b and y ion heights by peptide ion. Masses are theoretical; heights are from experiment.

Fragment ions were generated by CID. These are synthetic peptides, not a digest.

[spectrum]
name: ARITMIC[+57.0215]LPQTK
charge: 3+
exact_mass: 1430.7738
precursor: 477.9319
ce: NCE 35
ProductMz Rel. Int. annotation
-----------------------------
  147.113         2        y1
  171.118         1      b3^2
  188.613         1      y3^2
  228.146         3        b2
  237.140        11      y4^2
  248.160        11        y2
  287.163         3      b5^2
  293.682        12      y5^2
  341.230         3        b3
  343.705        50      b6^2
  373.697        56      y6^2
  376.219         2        y3
  423.720       100      b7^2
  430.239        26      y7^2
  442.277         8        b4
  473.272        43        y4
  480.262         1      b8^2
  495.759         3      y8^2
  528.788         2      b9^2
  573.318        53        b5
  586.356        66        y5
  592.818         5     b10^2
  602.825         3     y10^2
  643.341        14     b11^2
  680.876         1     y11^2
  686.402        32        b6
  746.387        75        y6
  846.432        25        b7
  859.471         3        y7
  959.516         5        b8
  990.511         1        y8

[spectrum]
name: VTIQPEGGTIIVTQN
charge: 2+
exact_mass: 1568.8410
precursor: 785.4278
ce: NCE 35
ProductMz Rel. Int. annotation
-----------------------------
  261.119         7        y2
  314.207         2        b3
  362.167        48        y3
  442.266        40        b4
  461.235        39        y4
  539.319         2        b5
  574.320        51        y5
  668.361        18        b6
  687.404        17        y6
  725.383         8        b7
  788.451         1        y7
  845.473         7        y8
  883.452        16        b9
  902.494        16        y9
  996.536        68       b10
 1031.537         1       y10
 1109.620        72       b11
 1128.589        89       y11
 1208.688       100       b12
 1256.648        14       y12
 1309.736        17       b13
 1369.732         1       y13
 1437.795         5       b14

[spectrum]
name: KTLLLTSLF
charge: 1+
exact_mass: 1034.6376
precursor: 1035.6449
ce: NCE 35
ProductMz Rel. Int. annotation
-----------------------------
  343.234         1        b3
  366.202         1        y3
  456.318         3        b4
  467.250         1        y4
  569.402        13        b5
  580.334         1        y5
  670.450        13        b6
  693.418         1        y6
  757.482        21        b7
  806.502         1        y7
  870.566       100        b8
  907.550         1        y8

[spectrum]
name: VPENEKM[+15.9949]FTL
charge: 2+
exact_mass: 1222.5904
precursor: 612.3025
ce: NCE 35
ProductMz Rel. Int. annotation
-----------------------------
  197.128         2        b2
  233.150         5        y2
  326.171         3        b3
  328.178         1      y5^2
  349.179         1      b6^2
  380.218         1        y3
  440.214         3        b4
  449.721         1      y7^2
  496.231         5      b8^2
  527.253         2        y4
  546.755        15      b9^2
  562.768       100      y9^2
  569.257        12        b5
  655.348         6        y5
  697.352         4        b6
  784.391         3        y6
  844.387         3        b7
  898.434         8        y7
  991.455         8        b8
 1027.476         8        y8
 1092.503         2        b9
 1124.529         2        y9

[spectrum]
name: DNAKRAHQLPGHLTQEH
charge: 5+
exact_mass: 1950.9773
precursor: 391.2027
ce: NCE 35
ProductMz Rel. Int. annotation
-----------------------------
  143.063         1      y2^2
  156.077         7        y1
  207.093         1      y3^2
  215.108         1      b4^2
  219.454         3      b6^3
  230.077         1        b2
  255.461         1      y6^3
  257.616         1      y4^2
  265.140         1      b7^3
  285.119         1        y2
  293.159         1      b5^2
  301.114         6        b3
  306.819         7      y8^3
  307.827        14      b8^3
  314.158         4      y5^2
  344.514         1      y9^3
  377.872         3     b10^3
  382.688        12      y6^2
  396.879         1     b11^3
  411.199         2      y7^2
  413.178         2        y3
  429.209         1        b4
  432.886         1     y11^3
  442.566        12     b12^3
  456.565         2     y12^3
  459.725       100      y8^2
  461.236        67      b8^2
  480.260         1     b13^3
  508.599         3     y13^3
  513.943         8     b14^3
  514.226         8        y4
  516.267         4      y9^2
  517.778         4      b9^2
  556.629         1     b15^3
  566.305         1     b10^2
  574.976         1     y15^3
  580.296         1     y10^2
  585.310         1        b5
  594.815         5     b11^2
  627.310         2        y5
  656.347         1        b6
  663.345         1     b12^2
  684.344         1     y12^2
  762.395         1     y13^2
  764.369         1        y6
  770.411         1     b14^2
  793.406         1        b7
  821.390         1        y7
  898.961         1     b16^2
  918.443         1        y8

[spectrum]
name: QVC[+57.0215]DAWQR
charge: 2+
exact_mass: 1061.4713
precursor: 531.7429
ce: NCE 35
ProductMz Rel. Int. annotation
-----------------------------
  175.119        21        y1
  228.134        13        b2
  280.651         1      y4^2
  303.178        75        y2
  338.164         1      y5^2
  388.165         4        b3
  418.179        79      y6^2
  467.714         4      y7^2
  489.257       100        y3
  503.192        15        b4
  560.294        39        y4
  574.229         4        b5
  675.321        53        y5
  760.308         3        b6
  835.352        65        y6
  888.367         6        b7
  934.420         2        y7